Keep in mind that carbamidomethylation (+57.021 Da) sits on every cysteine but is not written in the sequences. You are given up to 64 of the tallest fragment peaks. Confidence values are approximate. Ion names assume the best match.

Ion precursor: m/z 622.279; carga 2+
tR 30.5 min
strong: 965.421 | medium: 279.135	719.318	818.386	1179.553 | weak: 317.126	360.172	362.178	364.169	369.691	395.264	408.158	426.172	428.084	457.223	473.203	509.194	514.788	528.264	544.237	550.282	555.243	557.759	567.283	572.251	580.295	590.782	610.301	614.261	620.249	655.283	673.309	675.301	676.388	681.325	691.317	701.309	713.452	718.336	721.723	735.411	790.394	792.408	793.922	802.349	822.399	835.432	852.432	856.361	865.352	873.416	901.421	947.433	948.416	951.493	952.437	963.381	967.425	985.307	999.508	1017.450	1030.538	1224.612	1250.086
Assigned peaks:
ion	m/z
y2	279.135
y3-H2O	408.158
y3	426.172
b4	457.223
b5	572.251
b6-H2O	701.309
b6	719.318
a7	790.394
b7	818.386
b8-CH4SO	901.421
b8	965.421
Suggested sequence: HGYVDFVM(+15.99)PY
Assignment confidence: 99%
Also possible: none close
Modified residues: oxidation on M8; Elemental formula: C59H78N12O16S; Matched intensity: 67%; Bond coverage: 5 of 9

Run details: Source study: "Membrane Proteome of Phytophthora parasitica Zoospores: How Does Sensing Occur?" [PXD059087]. Biological source: Phytophthora nicotianae. Recorded for this sample: material: zoospore cell body membrane fraction; time: zoospore stage; medium: V8 liquid medium, then 2% water agar for 7 days, zoospores released in water; extract: membrane-enriched (Mem-PER), SDS-PAGE gel band in-gel tryptic digest. Enzyme used for proteolysis: trypsin. The spectra were recorded on timsTOF Pro.